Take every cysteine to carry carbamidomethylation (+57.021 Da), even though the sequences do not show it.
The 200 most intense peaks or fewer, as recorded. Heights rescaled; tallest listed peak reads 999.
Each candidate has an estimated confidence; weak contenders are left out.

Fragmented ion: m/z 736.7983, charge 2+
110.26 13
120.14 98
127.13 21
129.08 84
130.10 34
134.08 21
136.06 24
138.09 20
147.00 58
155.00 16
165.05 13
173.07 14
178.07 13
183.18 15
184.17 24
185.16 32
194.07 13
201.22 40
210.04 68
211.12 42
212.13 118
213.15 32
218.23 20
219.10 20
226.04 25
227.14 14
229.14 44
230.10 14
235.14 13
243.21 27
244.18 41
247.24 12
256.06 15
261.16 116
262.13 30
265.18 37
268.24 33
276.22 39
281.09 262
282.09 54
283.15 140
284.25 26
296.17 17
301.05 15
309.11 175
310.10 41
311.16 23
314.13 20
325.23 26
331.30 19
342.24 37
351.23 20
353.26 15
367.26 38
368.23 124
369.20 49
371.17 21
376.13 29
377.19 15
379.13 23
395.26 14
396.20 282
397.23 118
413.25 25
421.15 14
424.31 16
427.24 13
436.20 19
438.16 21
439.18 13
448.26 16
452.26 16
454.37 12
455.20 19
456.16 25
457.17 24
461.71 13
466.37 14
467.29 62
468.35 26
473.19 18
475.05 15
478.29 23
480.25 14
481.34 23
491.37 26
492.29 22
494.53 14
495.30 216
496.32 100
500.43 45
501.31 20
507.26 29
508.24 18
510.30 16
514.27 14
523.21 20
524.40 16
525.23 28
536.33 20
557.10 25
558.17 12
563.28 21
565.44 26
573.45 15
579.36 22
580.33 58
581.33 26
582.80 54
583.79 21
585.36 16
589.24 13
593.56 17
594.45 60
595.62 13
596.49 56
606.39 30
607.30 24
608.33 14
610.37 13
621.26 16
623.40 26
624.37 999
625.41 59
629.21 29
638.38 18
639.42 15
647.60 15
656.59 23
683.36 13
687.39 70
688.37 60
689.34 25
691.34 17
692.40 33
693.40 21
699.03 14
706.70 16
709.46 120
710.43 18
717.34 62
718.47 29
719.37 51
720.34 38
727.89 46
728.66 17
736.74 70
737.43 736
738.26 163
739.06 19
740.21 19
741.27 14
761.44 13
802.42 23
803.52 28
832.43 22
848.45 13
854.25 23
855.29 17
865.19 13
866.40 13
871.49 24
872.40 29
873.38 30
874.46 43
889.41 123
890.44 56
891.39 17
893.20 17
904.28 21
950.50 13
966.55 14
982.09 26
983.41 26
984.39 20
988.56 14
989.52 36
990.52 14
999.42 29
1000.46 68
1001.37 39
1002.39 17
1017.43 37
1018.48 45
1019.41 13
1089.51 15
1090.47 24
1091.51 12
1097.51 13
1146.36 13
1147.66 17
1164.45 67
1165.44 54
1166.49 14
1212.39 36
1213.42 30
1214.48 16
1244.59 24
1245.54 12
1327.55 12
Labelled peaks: -
Match: unknown
Observed mass: 1471.582 Da

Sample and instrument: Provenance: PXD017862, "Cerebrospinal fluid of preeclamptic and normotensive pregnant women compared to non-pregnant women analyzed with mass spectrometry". The sample was obtained from Homo sapiens. The study asks whether pregnancy-related proteins in cerebrospinal fluid are associated with preeclampsia. CSF collected at spinal anesthesia from preeclamptic women, normotensive pregnant women and non-pregnant women was compared by label-free proteomics. The sample: material: cerebrospinal fluid; clinical group: non-pregnant. Protease used: trypsin. Acquired on Orbitrap Fusion Lumos with HCD. Fragment tolerance: 0.5 m/z.